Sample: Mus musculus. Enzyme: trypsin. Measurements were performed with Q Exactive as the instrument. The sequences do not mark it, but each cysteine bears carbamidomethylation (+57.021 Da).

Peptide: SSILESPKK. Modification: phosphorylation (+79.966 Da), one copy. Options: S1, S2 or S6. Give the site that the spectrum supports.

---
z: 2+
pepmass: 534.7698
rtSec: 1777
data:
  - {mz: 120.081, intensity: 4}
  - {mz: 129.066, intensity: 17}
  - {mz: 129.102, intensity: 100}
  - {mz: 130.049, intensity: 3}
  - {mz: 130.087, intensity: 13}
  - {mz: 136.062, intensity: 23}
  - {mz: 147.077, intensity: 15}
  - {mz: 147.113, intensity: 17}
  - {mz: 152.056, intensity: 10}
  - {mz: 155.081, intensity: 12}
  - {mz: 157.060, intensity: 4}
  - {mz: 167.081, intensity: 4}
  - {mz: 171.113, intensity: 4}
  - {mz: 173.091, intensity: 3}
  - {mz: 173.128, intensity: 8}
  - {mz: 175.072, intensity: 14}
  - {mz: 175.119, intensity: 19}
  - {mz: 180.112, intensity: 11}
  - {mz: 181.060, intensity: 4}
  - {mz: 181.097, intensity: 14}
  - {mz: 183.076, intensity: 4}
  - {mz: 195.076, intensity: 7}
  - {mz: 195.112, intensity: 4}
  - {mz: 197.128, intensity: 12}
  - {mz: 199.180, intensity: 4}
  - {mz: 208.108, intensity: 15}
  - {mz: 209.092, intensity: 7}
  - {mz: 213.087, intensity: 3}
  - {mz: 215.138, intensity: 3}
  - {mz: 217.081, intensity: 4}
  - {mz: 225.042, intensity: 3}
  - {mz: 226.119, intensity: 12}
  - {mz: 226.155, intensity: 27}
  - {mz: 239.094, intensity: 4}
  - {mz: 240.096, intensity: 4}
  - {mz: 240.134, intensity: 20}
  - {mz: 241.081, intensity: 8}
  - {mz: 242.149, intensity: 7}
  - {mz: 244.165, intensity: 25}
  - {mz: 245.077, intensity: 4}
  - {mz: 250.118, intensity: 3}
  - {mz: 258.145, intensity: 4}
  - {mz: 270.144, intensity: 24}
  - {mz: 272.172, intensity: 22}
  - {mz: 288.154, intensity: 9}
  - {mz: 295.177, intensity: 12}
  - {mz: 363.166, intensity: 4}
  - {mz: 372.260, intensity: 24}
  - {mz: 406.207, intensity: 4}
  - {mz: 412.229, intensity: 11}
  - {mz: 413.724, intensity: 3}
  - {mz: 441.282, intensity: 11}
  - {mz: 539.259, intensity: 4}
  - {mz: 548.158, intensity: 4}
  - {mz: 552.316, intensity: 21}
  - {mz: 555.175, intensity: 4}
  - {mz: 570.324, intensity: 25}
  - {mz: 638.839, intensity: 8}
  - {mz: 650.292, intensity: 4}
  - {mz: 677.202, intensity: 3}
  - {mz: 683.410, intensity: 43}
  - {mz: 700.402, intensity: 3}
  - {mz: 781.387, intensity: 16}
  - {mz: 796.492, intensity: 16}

Take b2 at 175.072, b3 at 288.154 and y6 at 781.387: this evidence fits S6 and not S2. Placement on S6 fits b2 at 175.072, b3 at 288.154 and y6 at 781.387; placement on S1 does not. With the modification at S6, the peptide reads SSILES(ph)PKK.

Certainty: 99%
Ions assigned: 147.113 [y1 +K]; 372.260 [y3 +PK]; 539.259 [y4 +S(ph)]; 781.387 [y6 +LE]; 175.072 [b2 +SS]; 288.154 [b3 +I]; 129.102 [y1-H2O]; 130.087 [y1-NH3]; 441.282 [y4-H3PO4]; 570.324 [y5-H3PO4]; 650.292 [y5-H2O]; 683.410 [y6-H3PO4]; 796.492 [y7-H3PO4]; 157.060 [b2-H2O]; 270.144 [b3-H2O]; 147.077 [a2]